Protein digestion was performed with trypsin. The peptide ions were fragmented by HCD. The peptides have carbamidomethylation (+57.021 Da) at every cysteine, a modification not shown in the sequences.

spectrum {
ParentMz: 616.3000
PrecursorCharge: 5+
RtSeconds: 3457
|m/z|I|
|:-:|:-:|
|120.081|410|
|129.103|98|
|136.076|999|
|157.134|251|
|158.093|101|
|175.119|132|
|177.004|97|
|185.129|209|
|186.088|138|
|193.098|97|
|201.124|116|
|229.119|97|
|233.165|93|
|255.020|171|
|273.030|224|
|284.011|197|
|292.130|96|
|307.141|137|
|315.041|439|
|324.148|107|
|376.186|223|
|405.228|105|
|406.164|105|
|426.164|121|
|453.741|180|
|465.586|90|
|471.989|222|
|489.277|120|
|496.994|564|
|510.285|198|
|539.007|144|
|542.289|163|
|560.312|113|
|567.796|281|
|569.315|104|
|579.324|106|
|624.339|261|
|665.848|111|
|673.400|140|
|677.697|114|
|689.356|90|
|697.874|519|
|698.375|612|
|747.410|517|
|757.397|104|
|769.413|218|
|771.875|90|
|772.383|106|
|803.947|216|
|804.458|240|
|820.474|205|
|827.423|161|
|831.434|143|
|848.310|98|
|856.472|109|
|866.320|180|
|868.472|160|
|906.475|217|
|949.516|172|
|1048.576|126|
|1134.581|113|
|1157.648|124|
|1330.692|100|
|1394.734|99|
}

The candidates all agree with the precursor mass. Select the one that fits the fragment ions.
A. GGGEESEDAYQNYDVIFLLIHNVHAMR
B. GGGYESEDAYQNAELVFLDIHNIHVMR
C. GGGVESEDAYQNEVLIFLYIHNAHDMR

B; GGGYESEDAYQNAELVFLDIHNIHVMR. Counting the matched b and y ions gives 1 for A, 18 for B and 1 for C.

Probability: 0.90
Peak annotations:
immonium Y	136.076
y11(2+)+i	698.375
y11(2+)	697.874
y12(2+)	747.410
immonium F	120.081
y9(2+)	567.796
y10(2+)	624.339
int. FLD	376.186
y6	769.413
y7	906.475
y13(2+)	803.947
y8(2+)	510.285
b9	866.320
y7(2+)	453.741
y4	542.289
y14(2+)	868.472
int. NA	186.088
y1	175.119
int. LD-CO	201.124
y9	1134.581
y14(3+)	579.324
y3	405.228
y1-NH3	158.093
y11	1394.734
b9-H2O	848.310
int. LD	229.119
int. YQ	292.130
y11(3+)	465.586
y11-NH3(2+)	689.356